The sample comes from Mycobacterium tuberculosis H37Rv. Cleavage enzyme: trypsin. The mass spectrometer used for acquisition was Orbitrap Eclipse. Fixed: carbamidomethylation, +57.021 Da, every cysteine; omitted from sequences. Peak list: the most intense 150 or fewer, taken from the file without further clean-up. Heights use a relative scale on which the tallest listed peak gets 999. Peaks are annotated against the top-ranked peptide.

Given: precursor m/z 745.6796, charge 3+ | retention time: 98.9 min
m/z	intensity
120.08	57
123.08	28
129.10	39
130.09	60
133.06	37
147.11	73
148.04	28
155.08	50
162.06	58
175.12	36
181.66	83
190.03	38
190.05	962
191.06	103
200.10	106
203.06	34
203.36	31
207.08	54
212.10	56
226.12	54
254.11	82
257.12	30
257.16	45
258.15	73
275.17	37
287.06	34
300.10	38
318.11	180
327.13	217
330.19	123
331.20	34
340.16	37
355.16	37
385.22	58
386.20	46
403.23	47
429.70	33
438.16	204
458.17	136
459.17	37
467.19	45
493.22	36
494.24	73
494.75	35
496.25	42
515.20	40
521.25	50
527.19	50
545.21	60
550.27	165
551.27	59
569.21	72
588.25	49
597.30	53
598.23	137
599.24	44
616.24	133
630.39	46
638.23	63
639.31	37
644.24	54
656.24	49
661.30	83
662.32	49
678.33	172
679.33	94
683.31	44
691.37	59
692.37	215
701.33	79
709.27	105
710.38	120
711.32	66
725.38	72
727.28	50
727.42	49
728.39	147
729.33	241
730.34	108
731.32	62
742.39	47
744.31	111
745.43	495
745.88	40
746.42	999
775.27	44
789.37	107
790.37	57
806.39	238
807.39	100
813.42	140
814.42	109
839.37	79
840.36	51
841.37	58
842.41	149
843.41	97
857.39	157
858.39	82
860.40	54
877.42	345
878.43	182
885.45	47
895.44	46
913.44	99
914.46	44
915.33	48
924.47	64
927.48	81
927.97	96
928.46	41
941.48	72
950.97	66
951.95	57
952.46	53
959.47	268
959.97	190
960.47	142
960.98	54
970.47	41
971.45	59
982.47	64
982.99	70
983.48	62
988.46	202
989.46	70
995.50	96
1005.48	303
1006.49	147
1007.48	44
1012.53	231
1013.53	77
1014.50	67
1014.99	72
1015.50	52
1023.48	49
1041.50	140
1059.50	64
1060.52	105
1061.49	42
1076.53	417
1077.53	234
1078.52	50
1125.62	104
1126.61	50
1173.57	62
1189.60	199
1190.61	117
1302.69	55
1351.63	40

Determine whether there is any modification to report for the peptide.
Yes, it has acetylation on the N-terminus, oxidation on M1 and oxidation on M17.

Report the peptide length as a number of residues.
Its length is 20 residues.

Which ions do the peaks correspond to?
y1 +K at 147.11, y2 +Q at 275.17, y3 +Q at 403.23, y4 +M[Oxidation] at 550.27, y5 +Q at 678.33, y6 +Q at 806.39, y7 +A at 877.42, y8 +Q at 1005.48, y9 +A at 1076.53, y10 +L at 1189.60, y11 +L at 1302.69, y18^2 at 959.47, y19^2 +Q at 1023.48, b1 +[Acetyl]-M[Oxidation] at 190.05, b2 +Q at 318.11, b6 at 644.24, b7 +M at 775.27, y1-H2O at 129.10, y1-NH3 at 130.09, y2-H2O at 257.16, y2-NH3 at 258.15, y3-H2O at 385.22, y3-NH3 at 386.20, y5-NH3 at 661.30, y6-NH3 at 789.37, y7-CH4SO at 813.42, y7-NH3 at 860.40, y8-CH4SO at 941.48, y8-NH3 at 988.46, y9-CH4SO at 1012.53, y9-NH3 at 1059.50, y18-NH3^2 at 950.97, y19-H2O^2 at 1014.50, y19-NH3^2 at 1014.99, b2-CH4SO at 254.11, b2-H2O at 300.10, b9-H2O at 915.33, a1 at 162.06, a6 at 616.24, internal-PG at 155.08, internal-AQ at 200.10, internal-PGG at 212.10, internal-QP at 226.12, internal-QQ at 257.12, internal-PGGD at 327.13, internal-QPGG at 340.16, internal-PGGDM at 458.17, internal-PGGDMS at 545.21, b1 M+1 at 191.06, internal-PGGDM M+1 at 459.17, y4 M+1 at 551.27, y5 M+1 at 679.33, y6-NH3 M+1 at 790.37, y6 M+1 at 807.39, y7 M+1 at 878.43, y18^2 M+1 at 959.97, y18^2 M+2 at 960.47, y18^2 M+3 at 960.98, y8-NH3 M+1 at 989.46, y8 M+1 at 1006.49, y8 M+2 at 1007.48, y9-CH4SO M+1 at 1013.53, y9 M+1 at 1077.53, y10 M+1 at 1190.61

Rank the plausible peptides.
[Acetyl]-M[Oxidation]QPGGDMSALLAQAQQM[Oxidation]QQK
Estimated confidence: 99%
Alternatives: none close

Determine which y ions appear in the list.
y1, y2, y3, y4, y5, y6, y7, y8, y9, y10, y11, y18 and y19.